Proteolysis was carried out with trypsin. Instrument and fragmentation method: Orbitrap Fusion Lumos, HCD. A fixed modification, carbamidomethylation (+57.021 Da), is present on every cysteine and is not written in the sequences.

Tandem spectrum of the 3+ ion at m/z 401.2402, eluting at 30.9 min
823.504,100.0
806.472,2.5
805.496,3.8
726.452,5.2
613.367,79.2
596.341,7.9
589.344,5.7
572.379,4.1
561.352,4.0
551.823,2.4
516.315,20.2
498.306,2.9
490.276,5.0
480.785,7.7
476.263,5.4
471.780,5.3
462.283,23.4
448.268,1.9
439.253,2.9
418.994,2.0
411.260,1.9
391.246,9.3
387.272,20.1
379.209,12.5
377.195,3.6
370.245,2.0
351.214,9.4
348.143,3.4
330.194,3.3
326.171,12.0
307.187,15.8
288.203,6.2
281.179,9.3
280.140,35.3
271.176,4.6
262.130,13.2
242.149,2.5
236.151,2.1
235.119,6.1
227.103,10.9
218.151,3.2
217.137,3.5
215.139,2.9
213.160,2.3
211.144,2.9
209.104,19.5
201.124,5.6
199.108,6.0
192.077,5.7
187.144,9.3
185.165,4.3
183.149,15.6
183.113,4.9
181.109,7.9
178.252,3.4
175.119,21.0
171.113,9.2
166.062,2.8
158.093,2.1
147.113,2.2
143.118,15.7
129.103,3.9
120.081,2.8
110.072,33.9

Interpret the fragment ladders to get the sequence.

The neutral mass is 1200.699 Da for the 3+ precursor at m/z 401.2402.

Take water plus a proton (19.018) as the start and read the y series from the C-terminus:
y1 175.119: +156.101 = R
y2 288.203: +113.084 = L/I
y3 387.272: +99.069 = V
y4 516.315: +129.043 = E
y5 613.367: +97.052 = P
y6 726.452: +113.085 = L/I
y7 823.504: +97.052 = P
From the last y ion to the intact peptide (MH+): 378.20 = unidentified residues

b series, reading in from the N-terminus, initial value a proton (1.007):
b2 171.113: +170.106 = maybe A + V, or G + L/I; order not shown
b3 242.149: +71.036 = A
b4 379.209: +137.060 = H
b5 476.263: +97.054 = P
b6 589.344: +113.081 = L/I

Reading, N- to C-terminus: [170.106]AHPLPEVLR (unresolved stretches are given as masses). Leu and Ile weigh the same, so both are written L.

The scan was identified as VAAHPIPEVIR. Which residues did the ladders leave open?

The gap of 170.106 is VA, calculated 170.106.
The whole peptide comes to 1200.698 Da, against 1200.699 measured.

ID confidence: 99%
Annotated peaks: y1 175.12, y2 288.20, y3 387.27, y4 516.32, y5 613.37, y5²⁺ 307.19, y6 726.45, y7 823.50, y8²⁺ 480.79, y10²⁺ 551.82, b2 171.11, b3 242.15, b4 379.21, b5 476.26, b6 589.34, y1-NH3 158.09, y2-NH3 271.18, y3-NH3 370.25, y4-H2O 498.31, y5-NH3 596.34, y7-H2O 805.50, y7-NH3 806.47, y8-H2O²⁺ 471.78, a2 143.12, a4 351.21, a5 448.27, a6 561.35, internal AH-CO 181.11, internal PI-CO 183.15, internal VI-CO 185.17, internal PE-CO 199.11, internal AH 209.10, internal PI 211.14, internal VI 213.16, internal PE 227.10, internal HP 235.12, internal AAH 280.14, internal PEV 326.17, internal AAHP 377.20, internal IPEV 439.25, imm(H) 110.07